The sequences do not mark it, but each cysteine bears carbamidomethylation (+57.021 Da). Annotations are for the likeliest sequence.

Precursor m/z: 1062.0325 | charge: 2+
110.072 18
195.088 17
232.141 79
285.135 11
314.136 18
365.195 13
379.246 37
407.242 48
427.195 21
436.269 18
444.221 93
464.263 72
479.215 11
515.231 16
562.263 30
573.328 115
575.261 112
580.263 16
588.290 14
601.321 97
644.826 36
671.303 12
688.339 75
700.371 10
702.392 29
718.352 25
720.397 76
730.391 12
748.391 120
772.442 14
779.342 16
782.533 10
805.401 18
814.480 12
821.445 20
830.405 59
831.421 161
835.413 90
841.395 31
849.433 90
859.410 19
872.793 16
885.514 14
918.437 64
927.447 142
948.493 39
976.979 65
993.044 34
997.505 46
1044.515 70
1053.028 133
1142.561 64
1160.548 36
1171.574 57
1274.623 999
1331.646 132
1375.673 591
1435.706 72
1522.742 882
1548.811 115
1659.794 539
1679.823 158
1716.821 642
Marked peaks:
  1274.623 y11
  1522.742 y13
  1716.821 y15
  1375.673 y12
  1659.794 y14
  831.421 b8-18
  1679.823 b15
  927.447 y16^2
  1053.028 p-18^2
  748.391 b7
  1548.811 b14
  573.328 a6
  575.261 y5
  601.321 b6
  444.221 y4
  835.413 y7
  849.433 b8
  232.141 y2
  720.397 a7
  688.339 y6
  464.263 b5
  1435.706 b13
  976.979 y17^2
  918.437 y16-18^2
  830.405 y14^2
  407.242 b4
  948.493 y8
  379.246 a4
  644.826 b12^2
  1160.548 y10-17
  718.352 b13^2
  427.195 y4-17
  821.445 a8
  436.269 a5
  314.136 TPD internal
  110.072 imm(H)
  195.088 HG internal
  588.290 b11^2
  479.215 HGHF internal
  285.135 HF internal
  700.371 PDNLFI internal
Leading candidate: GLVHGHFTPDNLFIMPDGR
Reliability: almost certain, 99%
Modified residues: none; Formula: C96H143N27O26S; Theoretical neutral mass: 2122.0418 Da; Error: +4.1 ppm; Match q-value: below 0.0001; Precursor neutral mass: 2122.050 Da; Residues the ladder does not order: G1-L2, P9-N11, P16-D17, G18-R19

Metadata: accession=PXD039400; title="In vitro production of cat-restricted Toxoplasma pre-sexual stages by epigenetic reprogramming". Species in the dataset: Homo sapiens and Toxoplasma gondii RH. Experimental condition: strain: RH AP2XII-1 mAID / AP2XI-2 mAID; material: infected human foreskin fibroblast cells; genotype: AP2XII-1 and AP2XI-2 conditional double knockdown (auxin-inducible degron); treatment: indole-3-acetic acid (AP2 depletion); time: 48 h; medium: DMEM with 10% fetal bovine serum. The digestion used trypsin. Analysis was carried out on Q Exactive HF.